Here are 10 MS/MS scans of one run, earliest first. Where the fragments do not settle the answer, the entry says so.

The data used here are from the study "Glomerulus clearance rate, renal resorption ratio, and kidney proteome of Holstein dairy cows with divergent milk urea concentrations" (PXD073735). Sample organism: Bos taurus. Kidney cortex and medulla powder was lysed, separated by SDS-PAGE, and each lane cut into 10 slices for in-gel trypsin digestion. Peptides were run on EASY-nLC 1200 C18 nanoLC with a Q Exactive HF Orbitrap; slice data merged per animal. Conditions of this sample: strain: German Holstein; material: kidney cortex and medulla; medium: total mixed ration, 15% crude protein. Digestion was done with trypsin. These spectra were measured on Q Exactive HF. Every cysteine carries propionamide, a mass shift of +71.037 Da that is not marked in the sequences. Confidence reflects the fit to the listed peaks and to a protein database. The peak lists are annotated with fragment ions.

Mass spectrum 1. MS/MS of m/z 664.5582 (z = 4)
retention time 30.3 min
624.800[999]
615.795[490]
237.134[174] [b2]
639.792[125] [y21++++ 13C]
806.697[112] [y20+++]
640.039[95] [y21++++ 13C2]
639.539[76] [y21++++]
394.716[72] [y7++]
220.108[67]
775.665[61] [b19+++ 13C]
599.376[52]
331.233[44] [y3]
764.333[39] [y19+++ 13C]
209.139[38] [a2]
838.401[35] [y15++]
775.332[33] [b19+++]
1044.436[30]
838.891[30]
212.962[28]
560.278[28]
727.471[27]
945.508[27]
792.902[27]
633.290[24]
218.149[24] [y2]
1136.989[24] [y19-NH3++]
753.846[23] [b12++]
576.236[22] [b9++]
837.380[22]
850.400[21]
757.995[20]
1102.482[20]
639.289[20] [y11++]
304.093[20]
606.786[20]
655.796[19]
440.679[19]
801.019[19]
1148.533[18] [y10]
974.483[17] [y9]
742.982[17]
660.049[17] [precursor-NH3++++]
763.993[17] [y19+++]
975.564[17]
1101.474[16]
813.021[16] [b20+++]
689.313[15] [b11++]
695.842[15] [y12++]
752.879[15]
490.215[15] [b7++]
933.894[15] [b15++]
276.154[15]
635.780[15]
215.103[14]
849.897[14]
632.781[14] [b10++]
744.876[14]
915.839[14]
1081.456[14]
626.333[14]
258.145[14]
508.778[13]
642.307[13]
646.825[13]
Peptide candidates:
1. VHKECCHGDLLECADDRADLAK via the M+1 peak 99%
Modifications: only the fixed ones; Theoretical neutral mass: 2653.2047 Da; Bonds covered: 12 of 21

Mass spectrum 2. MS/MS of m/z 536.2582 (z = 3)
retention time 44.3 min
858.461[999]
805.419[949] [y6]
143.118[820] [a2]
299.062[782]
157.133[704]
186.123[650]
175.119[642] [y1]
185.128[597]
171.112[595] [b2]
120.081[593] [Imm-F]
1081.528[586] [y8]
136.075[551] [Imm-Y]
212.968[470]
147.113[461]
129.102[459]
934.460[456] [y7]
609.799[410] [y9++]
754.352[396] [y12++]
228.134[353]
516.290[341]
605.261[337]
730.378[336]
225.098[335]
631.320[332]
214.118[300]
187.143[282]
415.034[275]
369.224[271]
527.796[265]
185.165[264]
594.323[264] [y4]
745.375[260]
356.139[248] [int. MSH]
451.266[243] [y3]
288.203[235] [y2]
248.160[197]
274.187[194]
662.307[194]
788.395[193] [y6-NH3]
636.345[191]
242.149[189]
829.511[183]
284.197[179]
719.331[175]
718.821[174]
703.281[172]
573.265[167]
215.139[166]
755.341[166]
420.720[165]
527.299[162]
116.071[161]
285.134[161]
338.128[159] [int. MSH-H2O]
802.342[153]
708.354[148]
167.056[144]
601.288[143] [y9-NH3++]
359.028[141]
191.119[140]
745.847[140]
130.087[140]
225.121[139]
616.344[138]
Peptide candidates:
1. VAMSHFEPNE[Methyl]YIR 90%
Modifications: methylation on E10; Theoretical neutral mass: 1605.7610 Da; Bonds covered: 10 of 12

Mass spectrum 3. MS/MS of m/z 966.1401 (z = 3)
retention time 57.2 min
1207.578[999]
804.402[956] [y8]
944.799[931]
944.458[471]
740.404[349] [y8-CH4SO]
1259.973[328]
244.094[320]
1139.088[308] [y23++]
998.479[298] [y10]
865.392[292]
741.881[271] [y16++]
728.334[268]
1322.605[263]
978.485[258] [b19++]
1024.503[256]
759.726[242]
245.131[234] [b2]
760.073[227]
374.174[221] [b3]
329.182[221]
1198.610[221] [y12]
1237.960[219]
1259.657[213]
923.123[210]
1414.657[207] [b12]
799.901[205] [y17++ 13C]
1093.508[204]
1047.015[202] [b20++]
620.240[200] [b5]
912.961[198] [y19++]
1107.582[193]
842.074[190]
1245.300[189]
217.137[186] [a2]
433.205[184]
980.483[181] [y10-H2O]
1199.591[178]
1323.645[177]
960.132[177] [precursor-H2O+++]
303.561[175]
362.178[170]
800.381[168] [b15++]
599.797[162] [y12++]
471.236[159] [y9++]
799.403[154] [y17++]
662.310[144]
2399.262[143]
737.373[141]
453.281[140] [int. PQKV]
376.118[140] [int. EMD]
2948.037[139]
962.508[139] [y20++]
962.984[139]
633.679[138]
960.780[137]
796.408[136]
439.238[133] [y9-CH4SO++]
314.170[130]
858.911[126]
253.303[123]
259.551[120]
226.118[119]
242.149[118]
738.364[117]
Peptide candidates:
1. MLEMDPQKVNIN[Deamidated]GGAVSLGHPIGM[Oxidation]SGAR 85%
Modifications: deamidation on N12 and oxidation on M24; Theoretical neutral mass: 2895.4041 Da; Bonds covered: 12 of 27

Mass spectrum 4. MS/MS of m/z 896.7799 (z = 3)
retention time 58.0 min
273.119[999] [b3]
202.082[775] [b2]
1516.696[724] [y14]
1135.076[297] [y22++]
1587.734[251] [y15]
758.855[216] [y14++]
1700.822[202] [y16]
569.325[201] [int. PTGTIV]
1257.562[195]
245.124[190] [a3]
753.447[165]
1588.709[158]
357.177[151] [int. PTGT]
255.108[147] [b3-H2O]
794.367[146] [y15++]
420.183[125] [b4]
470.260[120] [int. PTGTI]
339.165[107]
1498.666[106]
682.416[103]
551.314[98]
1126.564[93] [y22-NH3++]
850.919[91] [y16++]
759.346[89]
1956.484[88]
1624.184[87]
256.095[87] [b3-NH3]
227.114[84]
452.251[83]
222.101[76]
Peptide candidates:
1. NSAFPTGTIVLAPSGW[Oxidation]TTHSISNGEK 35%

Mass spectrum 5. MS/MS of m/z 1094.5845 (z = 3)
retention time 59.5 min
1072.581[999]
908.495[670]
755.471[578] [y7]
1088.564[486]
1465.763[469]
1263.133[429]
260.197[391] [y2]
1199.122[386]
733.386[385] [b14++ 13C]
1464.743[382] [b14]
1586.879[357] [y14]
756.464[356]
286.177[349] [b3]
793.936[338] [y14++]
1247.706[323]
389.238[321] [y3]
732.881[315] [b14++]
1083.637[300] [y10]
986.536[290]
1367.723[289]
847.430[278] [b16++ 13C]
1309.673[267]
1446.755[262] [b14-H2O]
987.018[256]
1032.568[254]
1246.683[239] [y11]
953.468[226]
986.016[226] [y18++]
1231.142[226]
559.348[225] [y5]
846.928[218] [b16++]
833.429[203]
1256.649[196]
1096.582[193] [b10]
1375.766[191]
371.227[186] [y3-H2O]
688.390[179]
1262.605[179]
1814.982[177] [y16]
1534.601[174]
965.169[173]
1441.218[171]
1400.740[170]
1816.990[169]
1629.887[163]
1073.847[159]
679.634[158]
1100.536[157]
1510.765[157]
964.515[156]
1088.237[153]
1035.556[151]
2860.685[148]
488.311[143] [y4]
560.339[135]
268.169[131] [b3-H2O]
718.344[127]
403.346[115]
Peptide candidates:
1. SVVLM[Oxidation]SHLGRPDGVPMPDKYSLQPVAVELK via the M+3 peak 85%
Modifications: oxidation on M5; Theoretical neutral mass: 3277.7203 Da; Bonds covered: 12 of 29

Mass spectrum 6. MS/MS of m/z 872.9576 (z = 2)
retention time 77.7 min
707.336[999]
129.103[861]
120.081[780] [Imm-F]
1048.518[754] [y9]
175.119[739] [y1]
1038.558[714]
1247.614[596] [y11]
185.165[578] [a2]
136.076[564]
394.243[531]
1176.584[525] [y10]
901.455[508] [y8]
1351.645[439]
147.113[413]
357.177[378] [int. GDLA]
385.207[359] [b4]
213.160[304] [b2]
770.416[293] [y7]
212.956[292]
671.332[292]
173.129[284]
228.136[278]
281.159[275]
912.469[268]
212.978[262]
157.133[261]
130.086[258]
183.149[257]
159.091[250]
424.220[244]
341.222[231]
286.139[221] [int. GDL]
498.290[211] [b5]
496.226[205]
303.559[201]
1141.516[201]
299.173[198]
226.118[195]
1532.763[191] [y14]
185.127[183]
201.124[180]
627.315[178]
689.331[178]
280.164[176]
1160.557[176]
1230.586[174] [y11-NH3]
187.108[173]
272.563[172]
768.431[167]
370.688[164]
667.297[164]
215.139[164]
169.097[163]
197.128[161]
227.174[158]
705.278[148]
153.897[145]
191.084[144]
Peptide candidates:
1. IVGDLAQFMVQN[Ammonia-loss]GLTR 45%
2. IVGDLAQFMVQ[Ammonia-loss]NGLTR 25%
Positional isomers that this scan does not fully resolve.

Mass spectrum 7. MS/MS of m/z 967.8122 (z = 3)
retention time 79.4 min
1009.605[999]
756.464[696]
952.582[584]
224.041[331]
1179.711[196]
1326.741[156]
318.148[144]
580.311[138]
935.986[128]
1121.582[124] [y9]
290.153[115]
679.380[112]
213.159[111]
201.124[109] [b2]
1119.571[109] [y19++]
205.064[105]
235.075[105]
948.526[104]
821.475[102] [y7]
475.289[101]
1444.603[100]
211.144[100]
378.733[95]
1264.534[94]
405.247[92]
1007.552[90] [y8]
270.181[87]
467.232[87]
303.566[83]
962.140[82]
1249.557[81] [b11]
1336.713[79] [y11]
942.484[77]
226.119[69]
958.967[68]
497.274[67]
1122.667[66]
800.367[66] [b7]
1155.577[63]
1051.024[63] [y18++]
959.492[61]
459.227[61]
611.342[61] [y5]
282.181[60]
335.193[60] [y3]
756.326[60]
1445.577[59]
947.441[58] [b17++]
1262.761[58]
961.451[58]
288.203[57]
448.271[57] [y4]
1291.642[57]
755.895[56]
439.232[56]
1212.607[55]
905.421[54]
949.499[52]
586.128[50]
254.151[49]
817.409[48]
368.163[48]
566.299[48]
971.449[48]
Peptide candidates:
1. SIEDFAHSSFQMALSKNWPLYLSTK via the M+1 peak 90%
Modifications: none; Theoretical neutral mass: 2899.4215 Da; Bonds covered: 11 of 24

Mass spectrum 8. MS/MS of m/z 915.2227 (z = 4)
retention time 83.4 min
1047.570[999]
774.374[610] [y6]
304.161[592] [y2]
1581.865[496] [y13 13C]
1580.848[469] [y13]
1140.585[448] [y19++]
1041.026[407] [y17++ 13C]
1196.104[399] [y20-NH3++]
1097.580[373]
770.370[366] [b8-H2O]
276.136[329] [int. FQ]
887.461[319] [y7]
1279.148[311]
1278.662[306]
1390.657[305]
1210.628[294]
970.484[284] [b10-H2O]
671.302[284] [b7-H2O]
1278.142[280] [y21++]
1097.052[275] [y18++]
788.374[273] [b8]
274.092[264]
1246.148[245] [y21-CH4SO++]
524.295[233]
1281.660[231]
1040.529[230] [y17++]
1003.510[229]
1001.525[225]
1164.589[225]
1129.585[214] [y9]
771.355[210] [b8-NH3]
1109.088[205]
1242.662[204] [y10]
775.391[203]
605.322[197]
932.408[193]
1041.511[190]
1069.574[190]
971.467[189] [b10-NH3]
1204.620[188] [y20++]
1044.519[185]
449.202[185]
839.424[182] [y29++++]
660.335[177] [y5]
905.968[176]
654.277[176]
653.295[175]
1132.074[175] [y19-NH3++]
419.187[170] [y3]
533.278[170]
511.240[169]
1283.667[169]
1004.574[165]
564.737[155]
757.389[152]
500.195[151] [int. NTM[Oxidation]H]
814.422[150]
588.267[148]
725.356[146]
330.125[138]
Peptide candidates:
1. SITNDSAVLSLFQSINTM[Oxidation]HPQLLELLNQLDER via the M+2 peak 85%
Modifications: oxidation on M18; Theoretical neutral mass: 3654.8563 Da; Bonds covered: 15 of 31

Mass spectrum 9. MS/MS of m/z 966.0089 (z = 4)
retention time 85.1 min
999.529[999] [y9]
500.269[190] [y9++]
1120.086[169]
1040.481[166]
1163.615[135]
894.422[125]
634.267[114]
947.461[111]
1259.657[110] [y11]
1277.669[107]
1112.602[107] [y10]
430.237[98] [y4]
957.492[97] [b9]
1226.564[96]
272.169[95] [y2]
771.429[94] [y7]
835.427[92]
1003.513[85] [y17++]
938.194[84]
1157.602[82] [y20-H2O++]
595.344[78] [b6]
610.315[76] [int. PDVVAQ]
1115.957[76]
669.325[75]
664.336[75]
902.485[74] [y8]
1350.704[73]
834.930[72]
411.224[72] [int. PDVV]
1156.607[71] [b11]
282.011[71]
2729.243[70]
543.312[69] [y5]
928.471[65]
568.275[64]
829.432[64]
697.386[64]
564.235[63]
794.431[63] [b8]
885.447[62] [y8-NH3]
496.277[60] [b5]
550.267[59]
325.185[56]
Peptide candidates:
1. ALPDVVAQYQALGAELNVLPFCSQFIPMEVISAPR via the M+3 peak 85%
Modifications: only the fixed ones; Theoretical neutral mass: 3856.9896 Da; Bonds covered: 14 of 34

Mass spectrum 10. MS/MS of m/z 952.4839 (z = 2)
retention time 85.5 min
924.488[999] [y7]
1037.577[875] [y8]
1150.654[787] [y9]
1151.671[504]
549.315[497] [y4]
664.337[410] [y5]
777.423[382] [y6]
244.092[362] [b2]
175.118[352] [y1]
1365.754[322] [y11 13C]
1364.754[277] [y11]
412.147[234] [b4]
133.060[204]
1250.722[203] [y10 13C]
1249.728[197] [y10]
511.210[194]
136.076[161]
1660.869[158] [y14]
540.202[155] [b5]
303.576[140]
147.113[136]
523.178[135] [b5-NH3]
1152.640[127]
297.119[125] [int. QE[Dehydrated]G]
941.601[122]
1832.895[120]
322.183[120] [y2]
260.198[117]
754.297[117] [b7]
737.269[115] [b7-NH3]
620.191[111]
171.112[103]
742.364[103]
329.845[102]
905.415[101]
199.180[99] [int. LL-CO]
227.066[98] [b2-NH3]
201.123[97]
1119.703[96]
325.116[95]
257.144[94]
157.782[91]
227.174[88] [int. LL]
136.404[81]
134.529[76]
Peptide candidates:
1. DQE[Dehydrated]GQDVLLFIDNIFR 85%
Modifications: dehydration on E3; Theoretical neutral mass: 1902.9476 Da; Bonds covered: 12 of 15